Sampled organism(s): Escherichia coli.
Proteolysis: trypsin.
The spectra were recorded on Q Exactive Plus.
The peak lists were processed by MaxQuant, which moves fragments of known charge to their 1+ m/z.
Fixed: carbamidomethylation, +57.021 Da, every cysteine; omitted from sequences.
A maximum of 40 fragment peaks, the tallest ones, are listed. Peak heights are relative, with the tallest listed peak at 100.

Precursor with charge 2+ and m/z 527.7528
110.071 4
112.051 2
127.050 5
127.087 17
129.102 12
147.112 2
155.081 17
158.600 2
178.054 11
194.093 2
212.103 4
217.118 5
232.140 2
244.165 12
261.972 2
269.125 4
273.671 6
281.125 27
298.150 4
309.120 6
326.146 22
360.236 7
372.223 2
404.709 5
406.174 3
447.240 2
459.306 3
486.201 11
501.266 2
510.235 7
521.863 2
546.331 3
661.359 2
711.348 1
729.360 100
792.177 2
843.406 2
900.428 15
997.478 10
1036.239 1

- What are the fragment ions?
  147.112	y1
244.165	y2
372.223	y3
501.266	y4
729.360	y6
843.406	y7
900.428	y8
997.478	y9
155.081	b2
212.103	b3
326.146	b4
129.102	y1-H2O
711.348	y6-H2O
194.093	b3-H2O
309.120	b4-NH3
406.174	b5-NH3
127.087	a2
298.150	a4
269.125	internal-PGN
486.201	internal-PMEQ

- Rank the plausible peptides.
  GPGNPMEQPK (almost certain, 99%)